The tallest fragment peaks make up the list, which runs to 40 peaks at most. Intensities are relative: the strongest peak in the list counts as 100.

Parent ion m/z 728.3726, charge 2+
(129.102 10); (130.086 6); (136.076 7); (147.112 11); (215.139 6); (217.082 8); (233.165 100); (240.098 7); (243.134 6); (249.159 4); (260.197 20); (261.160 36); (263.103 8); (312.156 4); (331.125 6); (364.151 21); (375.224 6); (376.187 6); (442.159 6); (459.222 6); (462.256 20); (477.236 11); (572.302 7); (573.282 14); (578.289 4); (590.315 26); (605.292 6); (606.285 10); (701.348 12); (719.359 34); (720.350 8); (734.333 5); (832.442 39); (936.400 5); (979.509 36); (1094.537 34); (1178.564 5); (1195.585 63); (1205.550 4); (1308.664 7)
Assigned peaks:
129.102	y1-H2O
130.086	y1-NH3
147.112	y1
215.139	internal-LT
217.082	internal-TD
233.165	a2
243.134	internal-LE
260.197	y2
261.160	b2
263.103	internal-DF
331.125	internal-QSD
364.151	internal-TDF
375.224	y3
376.187	internal-DFL
459.222	b4-H2O
462.256	y4
477.236	b4
572.302	y5-H2O
573.282	y5-NH3
590.315	y5
701.348	y6-H2O
719.359	y6
832.442	y7
979.509	y8
1094.537	y9
1178.564	y10-NH3
1195.585	y10
1308.664	y11
First choice: FLTDFLEQSDLK
Assignment confidence: 99%
Other contenders: n/a
PTMs: none
Precursor error: +0.9 ppm
Intensity explained: 89%
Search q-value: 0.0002
From protein: Uncharacterized protein (g.31530, A0A1B6GWY4)
Neutral mass: 1454.731 Da
Residues the ladder does not order: none

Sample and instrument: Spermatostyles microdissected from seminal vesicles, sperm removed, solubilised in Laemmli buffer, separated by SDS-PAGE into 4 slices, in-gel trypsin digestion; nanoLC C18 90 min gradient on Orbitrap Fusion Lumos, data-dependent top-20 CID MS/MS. Recorded for this sample: organism: Cuerna striata; material: spermatostyles (pooled from several males); extract: SDS-PAGE gel slice, in-gel tryptic digest; fraction: gel slice 3. The protease used was trypsin. Instrument = Orbitrap Fusion Lumos.